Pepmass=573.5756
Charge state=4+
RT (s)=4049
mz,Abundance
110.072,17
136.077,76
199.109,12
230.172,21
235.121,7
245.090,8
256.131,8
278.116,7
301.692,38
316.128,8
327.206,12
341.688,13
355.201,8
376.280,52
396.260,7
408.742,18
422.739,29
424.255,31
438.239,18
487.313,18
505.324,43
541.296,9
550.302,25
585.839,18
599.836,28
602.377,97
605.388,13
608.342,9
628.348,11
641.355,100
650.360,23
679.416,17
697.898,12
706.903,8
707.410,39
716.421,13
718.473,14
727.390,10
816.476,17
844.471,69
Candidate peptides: {"(tmt)-GHPSVHPTGVTIYNPEK(tmt)": 0.99}
Modifications: a TMT 6/10/11-plex tag on the N-terminus and a TMT 6/10/11-plex tag on K17
Calculated monoisotopic mass: 2290.2476 Da
Explained intensity: 86%
Bond coverage: 12 of 16
Source protein: Thioredoxin (Dhaf_0807, B8FWY4)
Position in protein: 2-18
Protein's organism: Desulfitobacterium hafniense
Neutral mass: 2290.273 Da
Peaks accounted for: 641.355 b(11)-H2O²⁺, 602.377 y(3), 136.077 imm Y, 844.471 b(6), 376.280 y(1), 505.324 y(2), 707.410 b(5), 301.692 y(3)²⁺, 424.255 b(2), 422.739 b(6)²⁺, 599.836 b(10)²⁺, 550.302 b(9)²⁺, 650.360 b(11)²⁺, 230.172 whole tag, 487.313 y(2)-H2O, 679.416 a(5), 110.072 imm H, 816.476 a(6), 716.421 y(4), 199.109 int. PT, 697.898 b(12)-H2O²⁺, 608.342 b(4), 541.296 b(9)-H2O²⁺, 256.131 int. PTG, 706.903 b(12)²⁺, 355.201 int. PTGV, 278.116 int. YN, 235.121 int. HP, 396.260 a(2)

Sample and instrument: Material from Desulfitobacterium hafniense DCB-2 was analysed. Sample details: strain: DCB-2; material: cells; extract: OFF-Gel peptide fraction; fraction: 09. Proteins were digested with trypsin. Spectra were acquired by HCD fragmentation; the instrument was Orbitrap Fusion Lumos.